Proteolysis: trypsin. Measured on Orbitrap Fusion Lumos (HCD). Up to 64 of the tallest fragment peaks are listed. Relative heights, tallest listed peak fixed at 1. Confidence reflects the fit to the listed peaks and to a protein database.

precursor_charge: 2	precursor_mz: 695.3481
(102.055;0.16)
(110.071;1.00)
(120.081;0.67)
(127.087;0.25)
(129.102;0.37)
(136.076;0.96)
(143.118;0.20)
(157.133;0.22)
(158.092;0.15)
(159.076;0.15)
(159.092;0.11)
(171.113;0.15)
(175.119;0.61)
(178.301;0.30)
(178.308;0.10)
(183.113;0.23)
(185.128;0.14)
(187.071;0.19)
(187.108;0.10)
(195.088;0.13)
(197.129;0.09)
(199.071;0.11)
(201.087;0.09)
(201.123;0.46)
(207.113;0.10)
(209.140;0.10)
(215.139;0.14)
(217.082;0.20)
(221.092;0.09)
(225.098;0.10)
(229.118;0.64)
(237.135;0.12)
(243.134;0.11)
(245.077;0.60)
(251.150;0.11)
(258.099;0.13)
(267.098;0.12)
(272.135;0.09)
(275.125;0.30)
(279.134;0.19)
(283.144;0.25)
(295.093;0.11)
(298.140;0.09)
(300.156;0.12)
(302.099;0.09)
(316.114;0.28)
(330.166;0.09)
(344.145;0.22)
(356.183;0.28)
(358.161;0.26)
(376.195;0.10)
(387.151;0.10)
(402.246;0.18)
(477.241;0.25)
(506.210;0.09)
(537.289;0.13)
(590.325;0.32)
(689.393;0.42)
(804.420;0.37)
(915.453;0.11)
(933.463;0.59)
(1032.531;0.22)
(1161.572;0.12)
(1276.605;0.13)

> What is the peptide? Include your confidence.
LDEVEDVLTSNR
Estimated confidence: 99%

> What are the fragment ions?
102.06 [imm. E]; 158.09 [y1-NH3]; 175.12 [y1]; 201.12 [a2]; 229.12 [b2]; 272.14 [y2-NH3]; 330.17 [a3]; 344.15 [DEV internal]; 358.16 [b3]; 376.20 [y3]; 477.24 [y4]; 590.33 [y5]; 689.39 [y6]; 804.42 [y7]; 915.45 [y8-H2O]; 933.46 [y8]; 1032.53 [y9]; 1161.57 [y10]; 1276.61 [y11]

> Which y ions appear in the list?
y1, y3, y4, y5, y6, y7, y8, y9, y10 and y11.

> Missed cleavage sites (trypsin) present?
The peptide contains none.

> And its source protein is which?
Complex I-49kD (O3P69_011595, A0AAW0T8G9), residues 261 to 272.

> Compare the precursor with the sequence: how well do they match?
The calculated value is m/z 695.3464, and the resulting error is +2.4 ppm.